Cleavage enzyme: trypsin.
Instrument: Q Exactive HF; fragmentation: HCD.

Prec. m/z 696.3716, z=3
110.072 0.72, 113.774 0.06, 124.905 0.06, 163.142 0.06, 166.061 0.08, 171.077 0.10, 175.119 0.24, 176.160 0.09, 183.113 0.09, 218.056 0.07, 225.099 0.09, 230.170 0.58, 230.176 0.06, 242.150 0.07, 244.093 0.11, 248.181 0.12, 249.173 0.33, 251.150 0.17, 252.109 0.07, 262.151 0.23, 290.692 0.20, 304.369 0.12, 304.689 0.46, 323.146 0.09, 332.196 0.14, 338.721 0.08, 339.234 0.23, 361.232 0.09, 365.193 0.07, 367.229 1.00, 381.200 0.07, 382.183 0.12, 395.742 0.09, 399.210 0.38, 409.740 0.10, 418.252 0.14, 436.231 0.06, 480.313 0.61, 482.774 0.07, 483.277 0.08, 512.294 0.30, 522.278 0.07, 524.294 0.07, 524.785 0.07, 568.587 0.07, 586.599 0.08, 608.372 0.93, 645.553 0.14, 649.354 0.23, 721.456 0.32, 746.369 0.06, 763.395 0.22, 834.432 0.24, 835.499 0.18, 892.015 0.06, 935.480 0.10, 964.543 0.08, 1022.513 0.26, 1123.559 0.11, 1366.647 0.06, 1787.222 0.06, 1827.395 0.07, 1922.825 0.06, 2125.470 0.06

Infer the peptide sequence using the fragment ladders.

Neutral precursor mass: 2086.093 Da, from m/z 696.3716 at charge 3+.

Series: y; read from: C-terminus; start: water plus a proton (19.018):
y1 175.119: +156.101 = R
y2 262.151: +87.032 = S
y3 399.210: +137.059 = H
y4 512.294: +113.084 = L/I
y5 649.354: +137.060 = H
y6 763.395: +114.041 = N
y7 834.432: +71.037 = A
y8 935.480: +101.048 = T
y9 1022.513: +87.033 = S
y10 1123.559: +101.046 = T
y12 1366.647: +243.088 = a gap consistent with D + Q, or E + N, or G + W
Mass difference, last y ion to MH+: 720.45 = a gap, not read here

The b series is read from the N-terminus and starts from a proton (1.007):
b1 367.229: +366.222 = H with the terminal +229.16
b2 480.313: +113.084 = L/I
b3 608.372: +128.059 = Q
b4 721.456: +113.084 = L/I
b5 835.499: +114.043 = N
b6 964.543: +129.044 = E

With a calculated mass of 2086.087 Da, [TMT6plex]-HLQLNETSTANHIHSR is the matched peptide. Caveat: nothing in these steps tells L from I.

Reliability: 99%
Peak identities:
b1+: 367.229
b3+: 608.372
imm(H): 110.072
b2+: 480.313
cleaved tag: 230.170
b3++: 304.689
y3+: 399.210
b4+: 721.456
y4+: 512.294
y9+: 1022.513
y1+: 175.119
y7+: 834.432
y2+: 262.151
y5+: 649.354
a1+: 339.234
y6+: 763.395
b5+: 835.499
int. HI: 251.150
b5++: 418.252
y3-NH3+: 382.183
int. NE: 244.093
y10+: 1123.559
y8+: 935.480
b5-NH3++: 409.740
b4++: 361.232
int. ANH: 323.146
int. HS: 225.099
b6+: 964.543
b6++ M+1: 483.277
int. LQ: 242.150
b7-H2O++: 524.294
int. NH: 252.109
int. NHI: 365.193
b7-NH3++: 524.785
y3-H2O+: 381.200
b6++: 482.774
y12+: 1366.647
int. ANHI: 436.231
y6-NH3+: 746.369